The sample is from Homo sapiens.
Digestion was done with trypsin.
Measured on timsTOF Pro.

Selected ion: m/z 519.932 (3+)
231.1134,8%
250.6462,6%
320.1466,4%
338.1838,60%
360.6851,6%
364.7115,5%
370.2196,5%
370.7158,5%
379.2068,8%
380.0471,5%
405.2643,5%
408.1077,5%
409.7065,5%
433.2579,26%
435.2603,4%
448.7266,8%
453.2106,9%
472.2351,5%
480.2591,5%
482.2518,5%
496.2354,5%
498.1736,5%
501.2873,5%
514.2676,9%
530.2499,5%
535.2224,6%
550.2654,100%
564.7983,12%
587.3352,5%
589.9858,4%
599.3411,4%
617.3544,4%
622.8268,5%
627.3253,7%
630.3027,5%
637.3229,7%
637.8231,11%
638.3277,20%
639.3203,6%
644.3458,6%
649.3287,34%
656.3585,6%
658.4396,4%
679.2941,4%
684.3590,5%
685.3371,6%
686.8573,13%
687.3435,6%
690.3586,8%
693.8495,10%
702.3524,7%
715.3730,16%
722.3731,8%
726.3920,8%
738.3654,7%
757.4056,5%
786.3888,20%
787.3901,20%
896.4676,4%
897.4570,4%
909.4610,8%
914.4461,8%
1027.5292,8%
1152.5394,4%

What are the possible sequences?
* GPQFTLQHVPDYR (confidence 0.99)

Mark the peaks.
338.18: y2 +YR, 453.21: y3 +D, 550.27: y4 +P, 649.33: y5 +V, 786.39: y6 +H, 914.45: y7 +Q, 1027.53: y8 +L, 514.27: y8^2, 564.80: y9^2 +T, 638.33: y10^2 +F, 702.35: y11^2 +Q, 644.35: b6, 909.46: b8 +QH, 448.73: y7-18^2, 693.85: y11-17^2, 627.33: b6-17, 379.21: int LQH, 480.26: int TLQH, 715.37: int PQFTLQ, 787.39: y6 isotope

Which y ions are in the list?
y2, y3, y4, y5, y6, y7, y8, y9, y10 and y11.

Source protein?
Protocadherin gamma-A1 (PCDHGA1, Q9Y5H4), residues 879 to 891 (not unique: other genes encoding it, 21).